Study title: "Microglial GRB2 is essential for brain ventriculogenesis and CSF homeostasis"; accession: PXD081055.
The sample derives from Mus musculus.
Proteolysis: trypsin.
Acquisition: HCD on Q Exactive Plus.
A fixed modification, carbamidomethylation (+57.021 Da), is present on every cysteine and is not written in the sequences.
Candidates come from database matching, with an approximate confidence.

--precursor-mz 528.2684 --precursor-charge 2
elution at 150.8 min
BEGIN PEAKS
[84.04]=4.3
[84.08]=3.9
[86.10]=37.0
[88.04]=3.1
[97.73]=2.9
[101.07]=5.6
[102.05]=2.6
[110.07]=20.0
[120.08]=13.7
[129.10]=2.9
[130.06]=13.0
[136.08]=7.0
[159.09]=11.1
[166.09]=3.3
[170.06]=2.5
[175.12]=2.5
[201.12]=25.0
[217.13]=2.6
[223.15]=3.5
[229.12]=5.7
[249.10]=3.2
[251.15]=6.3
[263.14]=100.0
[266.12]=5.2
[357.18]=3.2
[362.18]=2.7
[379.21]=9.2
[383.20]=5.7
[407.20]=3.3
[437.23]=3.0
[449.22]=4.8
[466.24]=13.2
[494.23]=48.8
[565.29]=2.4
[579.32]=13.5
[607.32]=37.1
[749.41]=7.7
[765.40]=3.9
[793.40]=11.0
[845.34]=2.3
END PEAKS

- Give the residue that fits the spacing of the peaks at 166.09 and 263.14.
  They sit 97.05 apart, and that matches proline (P) (residue mass 97.05).

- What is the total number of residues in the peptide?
  A total of 8 residues.

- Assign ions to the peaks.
  y1 (166.09), y2 (263.14), y3 (449.22), b2 (229.12), b3 (357.18), b4 (494.23), b5 (607.32), b6 (793.40), a1 (88.04), a2 (201.12), a4 (466.24), a5 (579.32), a6 (765.40), internal-HI-CO (223.15), internal-HI (251.15), internal-QH (266.12), internal-LQH (379.21), internal-HIW (437.23), internal-QHIW (565.29), imm Q-NH3 (84.04), imm L/I (86.10), imm Q (101.07), imm H (110.07), imm F (120.08), imm W (159.09)

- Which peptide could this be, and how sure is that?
  DLQHIWPF
Estimated probability: 99%
Could also be: none